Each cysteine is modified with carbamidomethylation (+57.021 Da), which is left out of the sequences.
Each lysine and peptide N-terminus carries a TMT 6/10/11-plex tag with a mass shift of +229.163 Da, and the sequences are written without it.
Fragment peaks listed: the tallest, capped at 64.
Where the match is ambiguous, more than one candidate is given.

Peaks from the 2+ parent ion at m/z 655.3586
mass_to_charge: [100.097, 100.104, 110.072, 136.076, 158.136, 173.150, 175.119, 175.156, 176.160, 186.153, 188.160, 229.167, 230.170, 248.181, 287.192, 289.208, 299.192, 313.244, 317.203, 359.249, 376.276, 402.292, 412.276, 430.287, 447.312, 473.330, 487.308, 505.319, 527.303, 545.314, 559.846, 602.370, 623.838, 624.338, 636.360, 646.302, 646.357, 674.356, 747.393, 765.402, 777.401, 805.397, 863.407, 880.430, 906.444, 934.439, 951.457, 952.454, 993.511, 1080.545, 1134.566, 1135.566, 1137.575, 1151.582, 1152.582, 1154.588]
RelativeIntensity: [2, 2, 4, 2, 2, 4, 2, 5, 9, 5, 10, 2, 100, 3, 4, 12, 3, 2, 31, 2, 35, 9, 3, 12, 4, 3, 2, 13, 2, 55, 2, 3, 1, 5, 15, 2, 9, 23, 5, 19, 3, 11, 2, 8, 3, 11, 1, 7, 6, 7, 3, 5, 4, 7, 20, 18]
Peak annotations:
230.170	whole tag
289.208	a1
317.203	b1
359.249	y1-NH3
376.276	y1
402.292	a2
412.276	b2-H2O
430.287	b2
487.308	y2-H2O
505.319	y2
527.303	b3-H2O
545.314	b3
636.360	y3
646.357	precursor-H2O++
674.356	b4
747.393	y4-H2O
765.402	y4
777.401	a5
805.397	b5
863.407	y5-NH3
880.430	y5
906.444	a6
934.439	b6
993.511	y6
Best candidate: SLDEMEK (prob. 99%)
Calculated mass: 1308.7001 Da
Source protein: Splicing factor, proline- and glutamine-rich (Sfpq, Q8VIJ6)
Taxon: Mus musculus

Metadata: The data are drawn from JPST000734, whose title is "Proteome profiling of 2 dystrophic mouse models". This one is from Mus musculus. Sample conditions: strain: C57BL/6 background; material: tibialis anterior muscle; health: mixed: healthy and Duchenne muscular dystrophy models; multiplexed genotypes: wild type, mdx, mdx52 (3 mice each); fraction: IEF fraction 27. Digestion enzyme: trypsin. Fragmentation: HCD; instrument: Q Exactive.